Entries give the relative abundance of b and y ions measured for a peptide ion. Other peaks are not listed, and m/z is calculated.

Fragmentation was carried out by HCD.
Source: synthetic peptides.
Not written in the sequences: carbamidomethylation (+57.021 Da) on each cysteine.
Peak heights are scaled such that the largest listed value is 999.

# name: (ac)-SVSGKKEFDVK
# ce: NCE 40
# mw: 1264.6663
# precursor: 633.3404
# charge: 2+
m/z (Th)	Intensity	ion
147.113	999	y1
229.118	160	b2
246.181	969	y2
316.150	50	b3
361.208	80	y3
508.277	190	y4
519.285	60	y9++
629.362	80	b6
637.319	200	y5
758.404	110	b7
765.414	170	y6
893.509	60	y7
950.531	100	y8
1020.500	110	b9
1037.563	160	y9

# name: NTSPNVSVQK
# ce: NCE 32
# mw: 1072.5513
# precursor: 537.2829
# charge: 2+
m/z (Th)	Intensity	ion
147.113	70	y1
216.098	709	b2
275.171	80	y2
303.130	50	b3
374.240	60	y3
386.222	380	y7++
429.738	100	y8++
461.272	240	y4
560.340	100	y5
674.383	110	y6
771.436	999	y7
858.468	579	y8
959.516	30	y9

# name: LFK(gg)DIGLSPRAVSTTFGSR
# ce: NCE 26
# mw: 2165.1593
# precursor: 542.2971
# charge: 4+
m/z (Th)	Intensity	ion
175.119	30	y1
233.624	230	y4++
261.160	110	b2
262.151	50	y2
284.148	100	y5++
319.172	739	y3
334.672	30	y6++
366.208	10	b5++
394.719	20	b6++
438.251	20	b11+++
451.261	40	b7++
466.241	999	y4
494.777	60	b8++
500.284	10	b13+++
503.298	90	b3
567.289	340	y5
589.817	440	y11++
618.325	140	b4
633.333	669	y12++
636.010	130	y17+++
656.872	60	b11++
668.336	50	y6
685.032	110	y18+++
689.875	190	y13++
706.406	190	b12++
718.386	430	y14++
731.409	120	b5
749.922	170	b13++
755.368	40	y7
774.928	20	y15++
788.430	190	b6
800.446	190	b14++
832.442	20	y16++
850.970	180	b15++
901.514	100	b7
988.546	40	b8

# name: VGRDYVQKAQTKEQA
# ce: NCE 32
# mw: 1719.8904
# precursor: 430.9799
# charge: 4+
m/z (Th)	Intensity	ion
214.616	70	b4++
218.114	70	y2
296.148	60	b5++
313.198	20	b3
345.682	20	b6++
347.156	30	y3
409.711	20	b7++
416.223	20	b11+++
428.225	290	b4
452.248	100	y8++
475.251	90	y4
501.935	20	b13+++
516.278	80	y9++
522.274	50	y13+++
541.281	699	y14+++
576.299	160	y5
591.289	999	b5
623.831	50	b11++
647.344	10	y11++
690.357	110	b6
704.357	110	y6
775.394	190	y7
818.416	90	b7
903.489	80	y8
946.510	20	b8